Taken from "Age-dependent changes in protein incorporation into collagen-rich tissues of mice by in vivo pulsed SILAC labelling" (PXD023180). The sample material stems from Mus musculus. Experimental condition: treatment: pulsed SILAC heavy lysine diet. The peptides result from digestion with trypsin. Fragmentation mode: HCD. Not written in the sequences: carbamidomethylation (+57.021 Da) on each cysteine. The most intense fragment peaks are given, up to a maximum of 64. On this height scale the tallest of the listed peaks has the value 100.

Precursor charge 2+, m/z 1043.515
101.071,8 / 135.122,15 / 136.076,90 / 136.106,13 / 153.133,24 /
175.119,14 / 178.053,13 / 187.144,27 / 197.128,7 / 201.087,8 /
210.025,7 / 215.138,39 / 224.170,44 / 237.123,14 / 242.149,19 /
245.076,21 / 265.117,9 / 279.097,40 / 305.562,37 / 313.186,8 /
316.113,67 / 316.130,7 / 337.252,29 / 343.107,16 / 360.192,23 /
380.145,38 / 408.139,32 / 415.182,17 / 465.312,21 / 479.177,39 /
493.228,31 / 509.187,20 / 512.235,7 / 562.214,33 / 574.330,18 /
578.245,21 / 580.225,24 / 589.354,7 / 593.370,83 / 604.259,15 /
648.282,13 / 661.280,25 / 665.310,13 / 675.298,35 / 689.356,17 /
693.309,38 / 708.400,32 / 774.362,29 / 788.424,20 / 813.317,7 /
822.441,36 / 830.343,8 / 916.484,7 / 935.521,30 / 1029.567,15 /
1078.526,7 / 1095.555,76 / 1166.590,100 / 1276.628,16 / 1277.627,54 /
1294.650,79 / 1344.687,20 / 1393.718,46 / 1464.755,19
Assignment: LTYDEAVQACLNDGAQIAK[Label:13C(6)] (prob. 99%)
Intensity explained: 81%; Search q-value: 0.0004; Protein's organism: Mus musculus; Neutral mass: 2085.015 Da; Order not fixed by the main ion series: L1-T2, Y3-D4, G14-A15
Ion assignments: 101.071 (immonium Q), 135.122 (y1-H2O), 136.076 (immonium Y), 136.106 (y1-NH3), 153.133 (y1), 187.144 (a2), 197.128 (b2-H2O), 201.087 (int EA), 215.138 (b2), 224.170 (y2), 237.123 (int TY-CO), 242.149 (int QI), 245.076 (int DE), 265.117 (int TY), 279.097 (int YD), 313.186 (int AQI), 316.113 (int DEA), 337.252 (y3), 360.192 (b3-H2O), 380.145 (int TYD), 408.139 (int YDE), 415.182 (int DEAV), 465.312 (y4), 479.177 (int YDEA), 493.228 (b4), 509.187 (int TYDE), 593.370 (y6), 604.259 (b5-H2O), 665.310 (a6), 675.298 (b6-H2O), 693.309 (b6), 708.400 (y7), 774.362 (b7-H2O), 822.441 (y8), 935.521 (y9), 1078.526 (y10-NH3), 1095.555 (y10), 1166.590 (y11), 1276.628 (y12-H2O), 1277.627 (y12-NH3), 1294.650 (y12), 1393.718 (y13), 1464.755 (y14)